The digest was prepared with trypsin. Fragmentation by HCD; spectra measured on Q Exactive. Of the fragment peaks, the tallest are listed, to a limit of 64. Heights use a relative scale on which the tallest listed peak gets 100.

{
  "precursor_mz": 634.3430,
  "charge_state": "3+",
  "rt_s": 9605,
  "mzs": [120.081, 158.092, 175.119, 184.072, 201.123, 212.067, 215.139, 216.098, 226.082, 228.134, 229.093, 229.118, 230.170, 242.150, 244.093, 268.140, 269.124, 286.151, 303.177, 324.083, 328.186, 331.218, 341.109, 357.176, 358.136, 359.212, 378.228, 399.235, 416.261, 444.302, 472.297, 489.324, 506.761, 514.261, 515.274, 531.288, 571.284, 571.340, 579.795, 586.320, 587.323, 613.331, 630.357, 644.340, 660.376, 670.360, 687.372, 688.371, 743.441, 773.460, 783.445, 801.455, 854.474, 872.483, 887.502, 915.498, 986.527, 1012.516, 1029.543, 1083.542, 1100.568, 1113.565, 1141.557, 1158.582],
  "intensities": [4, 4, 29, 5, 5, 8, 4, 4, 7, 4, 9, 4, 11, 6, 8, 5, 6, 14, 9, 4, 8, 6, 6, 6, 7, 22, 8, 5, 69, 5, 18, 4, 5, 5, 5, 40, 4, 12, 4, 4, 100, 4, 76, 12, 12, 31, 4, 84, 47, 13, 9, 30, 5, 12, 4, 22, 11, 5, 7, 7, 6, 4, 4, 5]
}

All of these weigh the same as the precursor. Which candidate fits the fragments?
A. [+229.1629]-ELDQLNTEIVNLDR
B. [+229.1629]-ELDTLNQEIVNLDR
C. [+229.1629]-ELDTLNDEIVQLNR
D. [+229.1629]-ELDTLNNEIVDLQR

Option: D; peptide: [+229.1629]-ELDTLNNEIVDLQR.

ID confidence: 99%
Fragment annotation:
- y1-17, 158.092
- y1, 175.119
- internal LD-28, 201.123
- internal TL, 215.139
- internal NE-28, 216.098
- internal NE-18, 226.082
- internal LN, 228.134
- internal NN, 229.093
- internal LD, 229.118
- intact tag, 230.170
- internal LQ, 242.150
- internal NE, 244.093
- y2-17, 286.151
- y2, 303.177
- internal IVD, 328.186
- a1, 331.218
- internal NEI, 357.176
- internal NNE, 358.136
- b1, 359.212
- y3-17, 399.235
- y3, 416.261
- a2, 444.302
- b2, 472.297
- y4-17, 514.261
- y4, 531.288
- b3, 587.323
- y5-17, 613.331
- y5, 630.357
- a4, 660.376
- b4-18, 670.360
- b4, 688.371
- y6, 743.441
- a5, 773.460
- b5-18, 783.445
- b5, 801.455
- y7-18, 854.474
- y7, 872.483
- a6, 887.502
- b6, 915.498
- y8, 986.527
- b7-17, 1012.516
- b7, 1029.543
- y9-17, 1083.542
- y9, 1100.568
- b8-17, 1141.557
- b8, 1158.582